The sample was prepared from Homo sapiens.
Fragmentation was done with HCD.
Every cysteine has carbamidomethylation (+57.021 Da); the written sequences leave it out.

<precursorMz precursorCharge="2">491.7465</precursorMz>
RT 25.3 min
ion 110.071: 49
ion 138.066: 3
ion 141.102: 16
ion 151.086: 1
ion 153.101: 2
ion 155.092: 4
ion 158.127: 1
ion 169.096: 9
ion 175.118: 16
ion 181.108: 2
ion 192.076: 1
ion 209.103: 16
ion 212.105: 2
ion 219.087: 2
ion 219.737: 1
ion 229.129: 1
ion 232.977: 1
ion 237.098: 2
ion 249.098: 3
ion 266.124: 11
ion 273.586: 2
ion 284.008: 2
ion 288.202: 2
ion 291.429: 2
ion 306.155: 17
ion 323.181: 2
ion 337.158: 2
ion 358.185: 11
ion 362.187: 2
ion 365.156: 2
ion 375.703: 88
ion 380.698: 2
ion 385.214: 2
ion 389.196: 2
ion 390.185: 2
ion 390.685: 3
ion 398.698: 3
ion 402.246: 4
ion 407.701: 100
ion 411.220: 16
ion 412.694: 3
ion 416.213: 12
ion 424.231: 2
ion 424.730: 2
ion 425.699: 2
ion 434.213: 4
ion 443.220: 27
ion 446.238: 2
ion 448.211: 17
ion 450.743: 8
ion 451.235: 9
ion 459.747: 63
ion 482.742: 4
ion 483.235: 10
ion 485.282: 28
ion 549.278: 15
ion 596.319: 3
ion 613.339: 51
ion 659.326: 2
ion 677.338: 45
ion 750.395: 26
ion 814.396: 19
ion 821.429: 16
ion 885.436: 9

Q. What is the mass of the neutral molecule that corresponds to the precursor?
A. From (m/z − 1.00728) × 2 we get 981.478 Da.

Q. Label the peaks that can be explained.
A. [(407.701, "y6^2"), (375.703, "y6-CH4SO^2"), (459.747, "prec-CH4SO^2"), (613.339, "y5-CH4SO"), (110.071, "Imm-H"), (677.338, "y5"), (485.282, "y4-CH4SO"), (443.220, "y7^2"), (750.395, "y6-CH4SO"), (814.396, "y6"), (306.155, "b3"), (141.102, "a2"), (209.103, "internal AH"), (411.220, "y7-CH4SO^2"), (175.118, "y1"), (549.278, "y4"), (266.124, "internal HQ"), (483.235, "prec-NH3^2"), (885.436, "y7"), (169.096, "b2"), (482.742, "prec-H2O^2"), (402.246, "y3"), (434.213, "b4"), (337.158, "internal AHQ"), (288.202, "y2"), (181.108, "internal AH-CO"), (385.214, "y3-NH3"), (151.086, "b2-H2O")]

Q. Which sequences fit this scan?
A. PAHQM(+15.99)NLR [99%]

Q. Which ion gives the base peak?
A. m/z 407.701 corresponds to y6^2, i.e. the last 6 residues (HQMNLR), charge 2+.

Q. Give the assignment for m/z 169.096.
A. You are looking at b2 at m/z 169.096, which corresponds to the first 2 residues (PA), charge 1+.

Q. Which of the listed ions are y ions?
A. y1, y2, y3, y4, y5, y6 and y7.

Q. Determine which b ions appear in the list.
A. b2, b3 and b4.